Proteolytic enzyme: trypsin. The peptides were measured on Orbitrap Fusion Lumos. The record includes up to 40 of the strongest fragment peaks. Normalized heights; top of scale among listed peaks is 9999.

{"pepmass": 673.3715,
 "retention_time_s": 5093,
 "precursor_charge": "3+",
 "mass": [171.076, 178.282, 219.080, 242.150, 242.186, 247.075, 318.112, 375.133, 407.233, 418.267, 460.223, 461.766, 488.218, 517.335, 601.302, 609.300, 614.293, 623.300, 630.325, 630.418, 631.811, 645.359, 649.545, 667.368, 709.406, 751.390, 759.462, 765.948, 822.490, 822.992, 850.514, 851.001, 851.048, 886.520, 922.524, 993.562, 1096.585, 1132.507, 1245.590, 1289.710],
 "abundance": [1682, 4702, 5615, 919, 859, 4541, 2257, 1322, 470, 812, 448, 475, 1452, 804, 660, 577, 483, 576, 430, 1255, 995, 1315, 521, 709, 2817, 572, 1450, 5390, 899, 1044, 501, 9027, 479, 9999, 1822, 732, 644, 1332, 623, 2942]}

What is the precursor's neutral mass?
The m/z less the proton mass (1.00728), all multiplied by 3, is 2017.093 Da.

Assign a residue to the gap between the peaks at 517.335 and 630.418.
The step is 113.083; leucine or isoleucine (L/I) has residue mass 113.084 and matches it.

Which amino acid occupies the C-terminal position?
Residue: lysine (K).

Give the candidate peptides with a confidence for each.
DMAGLLKPQAAYELVSALK (confidence 99%)

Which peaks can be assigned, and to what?
a2 219.080, int. AGL 242.150, y2-H2O 242.186, b2 247.075, b3 318.112, b4 375.133, y4 418.267, a5 460.223, y8++ 461.766, b5 488.218, y5 517.335, b6 601.302, b12++ 630.325, y6 630.418, y12++ 645.359, precursor-H2O+++ 667.368, y13++ 709.406, b14++ 751.390, y7 759.462, y14++ 765.948, y15++ 822.490, y15++ iso1 822.992, y16++ 851.001, y17++ 886.520, y8 922.524, y9 993.562, b11 1096.585, y12 1289.710

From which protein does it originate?
Pyruvate carboxylase (pyc, Q9KWU4), residues 713 to 731.